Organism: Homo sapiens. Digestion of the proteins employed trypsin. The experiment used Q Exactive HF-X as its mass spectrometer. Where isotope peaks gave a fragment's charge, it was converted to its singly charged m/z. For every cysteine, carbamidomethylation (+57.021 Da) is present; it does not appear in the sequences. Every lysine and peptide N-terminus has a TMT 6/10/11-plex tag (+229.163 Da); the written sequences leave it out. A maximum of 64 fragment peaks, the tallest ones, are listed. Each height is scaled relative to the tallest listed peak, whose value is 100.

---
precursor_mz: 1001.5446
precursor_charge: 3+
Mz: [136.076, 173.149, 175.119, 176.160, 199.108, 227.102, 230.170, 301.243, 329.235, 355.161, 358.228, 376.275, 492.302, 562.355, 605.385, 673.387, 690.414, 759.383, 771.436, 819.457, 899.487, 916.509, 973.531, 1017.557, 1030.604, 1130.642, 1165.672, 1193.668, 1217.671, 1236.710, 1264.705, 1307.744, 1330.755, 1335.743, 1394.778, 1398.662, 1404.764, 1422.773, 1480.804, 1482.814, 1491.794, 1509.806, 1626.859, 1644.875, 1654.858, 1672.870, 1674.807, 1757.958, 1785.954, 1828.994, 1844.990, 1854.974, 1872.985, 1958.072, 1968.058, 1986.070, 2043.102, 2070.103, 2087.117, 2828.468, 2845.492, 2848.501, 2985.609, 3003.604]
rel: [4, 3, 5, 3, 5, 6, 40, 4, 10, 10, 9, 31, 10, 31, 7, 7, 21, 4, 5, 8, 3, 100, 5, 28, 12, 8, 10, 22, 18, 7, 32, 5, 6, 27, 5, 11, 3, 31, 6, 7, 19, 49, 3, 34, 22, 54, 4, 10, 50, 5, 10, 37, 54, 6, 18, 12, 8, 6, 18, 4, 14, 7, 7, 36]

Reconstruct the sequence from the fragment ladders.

For precursor m/z 1001.5446 and charge 3+: neutral mass 3001.612 Da.

We read the y series from the C-terminus, starting from water plus a proton (19.018):
y1 376.275: +357.257 = K(+229.16)
y2 562.355: +186.080 = W
y3 690.414: +128.059 = Q
y4 819.457: +129.043 = E
y5 916.509: +97.052 = P
y6 1017.557: +101.048 = T
y7 1130.642: +113.085 = L/I
y8 1217.671: +87.029 = S
y9 1330.755: +113.084 = L/I
Final y -> MH+: 1671.86 = unidentified residues

The b-ion series, read from the N-terminus, with a start of 1.007 (one proton):
b1 358.228: +357.221 = Q with the terminal +229.16
b? 1030.604: +672.376 = unidentified residues
b? 1193.668: +163.064 = Y
b? 1264.705: +71.037 = A
b? 1335.743: +71.038 = A
b? 1422.773: +87.030 = S
b? 1509.806: +87.033 = S
b? 1672.870: +163.064 = Y
b? 1785.954: +113.084 = L/I
b? 1872.985: +87.031 = S
b? 1986.070: +113.085 = L/I
b? 2087.117: +101.047 = T

Together the steps give Q(672.376 Da)YAASSYLSLTPEQWK, with each open stretch written as its mass. Leu and Ile weigh the same, so both are written L.

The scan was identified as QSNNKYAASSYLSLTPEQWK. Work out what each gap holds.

SNNK[TMT6plex] weighs 672.376, for the gap of 672.376.
Whole peptide: calculated 3001.612 Da, measured 3001.612.

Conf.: firm
Annotated peaks: 916.509 = y5+ | 1872.985 = b13+ | 1672.870 = b11+ | 1785.954 = b12+ | 1509.806 = b10+ | 230.170 = intact tag | 1854.974 = b13-H2O+ | 1644.875 = a11+ | 1264.705 = b7+ | 376.275 = y1+ | 1422.773 = b9+ | 562.355 = y2+ | 1017.557 = y6+ | 1335.743 = b8+ | 1193.668 = b6+ | 1654.858 = b11-H2O+ | 690.414 = y3+ | 1491.794 = b10-H2O+ | 1217.671 = y8+ | 2087.117 = b15+ | 1968.058 = b14-H2O+ | 1030.604 = b5+ | 1986.070 = b14+ | 1165.672 = a6+ | 1757.958 = a12+ | 355.161 = PEQ internal | 1844.990 = a13+ | 358.228 = b1+ | 1130.642 = y7+ | 819.457 = y4+ | 673.387 = y3-NH3+ | 1236.710 = a7+ | 2070.103 = b15-NH3+ | 227.102 = PE internal | 1330.755 = y9+ | 1958.072 = a14+ | 1394.778 = a9+ | 1307.744 = a8+ | 199.108 = TP internal | 136.076 = imm. Y | 899.487 = y5-NH3+ | 1404.764 = b9-H2O+